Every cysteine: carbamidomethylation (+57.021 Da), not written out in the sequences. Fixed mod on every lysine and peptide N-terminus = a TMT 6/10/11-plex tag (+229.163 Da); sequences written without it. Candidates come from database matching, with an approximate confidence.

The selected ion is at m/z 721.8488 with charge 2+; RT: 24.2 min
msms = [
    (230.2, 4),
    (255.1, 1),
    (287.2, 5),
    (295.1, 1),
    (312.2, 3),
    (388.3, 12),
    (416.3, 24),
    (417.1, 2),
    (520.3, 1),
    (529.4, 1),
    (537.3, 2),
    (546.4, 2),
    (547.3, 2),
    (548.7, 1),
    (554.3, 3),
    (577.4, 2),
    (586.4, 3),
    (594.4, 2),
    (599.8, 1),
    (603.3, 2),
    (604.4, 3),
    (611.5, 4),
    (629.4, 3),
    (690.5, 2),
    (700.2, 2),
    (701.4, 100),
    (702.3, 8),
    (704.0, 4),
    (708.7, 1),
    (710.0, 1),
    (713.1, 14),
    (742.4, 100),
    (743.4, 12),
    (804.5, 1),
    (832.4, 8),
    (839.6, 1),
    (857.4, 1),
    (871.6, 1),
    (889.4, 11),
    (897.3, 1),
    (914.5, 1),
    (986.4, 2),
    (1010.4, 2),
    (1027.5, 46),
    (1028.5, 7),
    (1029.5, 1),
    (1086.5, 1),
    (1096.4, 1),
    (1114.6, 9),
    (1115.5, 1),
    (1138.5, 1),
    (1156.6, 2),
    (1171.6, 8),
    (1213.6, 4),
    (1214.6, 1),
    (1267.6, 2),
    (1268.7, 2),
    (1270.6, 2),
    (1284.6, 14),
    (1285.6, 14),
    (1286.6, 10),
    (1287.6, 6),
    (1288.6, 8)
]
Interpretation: GEP[+15.9949]GDMGPQGPR
Estimated confidence: very strong
Modified residues: oxidation on P3
Chemical formula: C56[13C]4H96N17[15N]O21S
Matched intensity: 77%
Cleavages seen: 9 of 11
Species: Mus musculus
Precursor neutral mass: 1441.683 Da
Order not shown by the fragments: P3-G4, P8-Q9
Labelled peaks: 287.2 (b1+); 312.2 (y3-NH3+); 388.3 (a2+); 416.3 (b2+); 554.3 (y5+); 586.4 (b4+); 611.5 (y6+); 701.4 (b5+); 702.3 (b5+ 13C); 713.1 (precursor-H2O++); 742.4 (y7+); 743.4 (y7+ 13C); 832.4 (b6+); 889.4 (b7+); 1027.5 (y10+); 1028.5 (y10+ 13C); 1114.6 (b9+); 1115.5 (b9+ 13C); 1156.6 (y11+); 1171.6 (b10+); 1268.7 (b11+)

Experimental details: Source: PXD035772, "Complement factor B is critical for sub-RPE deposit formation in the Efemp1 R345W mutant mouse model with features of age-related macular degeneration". The sample is from Mus musculus. The proteins underwent trypsin digestion. The instrument was Orbitrap Fusion Lumos, and the fragmentation method was CID. Expect fragment mass errors of up to 0.5 m/z.